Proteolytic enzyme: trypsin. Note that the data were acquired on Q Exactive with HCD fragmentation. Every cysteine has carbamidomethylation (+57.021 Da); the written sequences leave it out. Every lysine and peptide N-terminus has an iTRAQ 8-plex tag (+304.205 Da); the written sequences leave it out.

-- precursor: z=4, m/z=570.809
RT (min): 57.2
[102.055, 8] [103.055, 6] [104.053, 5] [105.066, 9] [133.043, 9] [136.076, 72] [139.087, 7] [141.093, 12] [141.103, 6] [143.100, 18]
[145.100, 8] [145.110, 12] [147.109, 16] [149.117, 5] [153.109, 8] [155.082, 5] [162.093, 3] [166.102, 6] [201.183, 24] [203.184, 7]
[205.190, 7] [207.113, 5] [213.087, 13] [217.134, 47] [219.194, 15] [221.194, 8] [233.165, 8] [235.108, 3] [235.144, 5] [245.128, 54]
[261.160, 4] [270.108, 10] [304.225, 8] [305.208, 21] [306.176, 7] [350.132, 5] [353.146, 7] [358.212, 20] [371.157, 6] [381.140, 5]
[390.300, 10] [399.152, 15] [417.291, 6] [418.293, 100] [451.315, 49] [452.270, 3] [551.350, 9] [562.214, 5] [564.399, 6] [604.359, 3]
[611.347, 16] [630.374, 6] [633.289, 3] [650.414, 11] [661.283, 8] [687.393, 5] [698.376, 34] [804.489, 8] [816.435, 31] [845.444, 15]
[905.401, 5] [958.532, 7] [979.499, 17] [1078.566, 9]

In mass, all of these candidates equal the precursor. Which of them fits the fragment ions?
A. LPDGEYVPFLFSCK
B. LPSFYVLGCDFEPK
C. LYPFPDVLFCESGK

Candidate A. b and y ions matched to peaks: 12 for A, 2 for B and 2 for C.

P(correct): 0.99
Assigned peaks:
- 451.315: y1+
- 611.347: y2+
- 306.176: y2++
- 698.376: y3+
- 845.444: y4+
- 958.532: y5+
- 418.293: b1+
- 630.374: b3+
- 687.393: b4+
- 816.435: b5+
- 979.499: b6+
- 1078.566: b7+
- 390.300: a1+
- 207.113: internal FS-CO
- 213.087: internal PD
- 217.134: internal PF-CO
- 233.165: internal FL-CO
- 235.108: internal FS
- 245.128: internal PF
- 261.160: internal FL
- 270.108: internal PDG
- 350.132: internal GEY
- 358.212: internal PFL
- 399.152: internal PDGE
- 562.214: internal PDGEY
- 661.283: internal PDGEYV
- 102.055: imm(E)
- 133.043: imm(C(cam))
- 136.076: imm(Y)
- 305.208: intact tag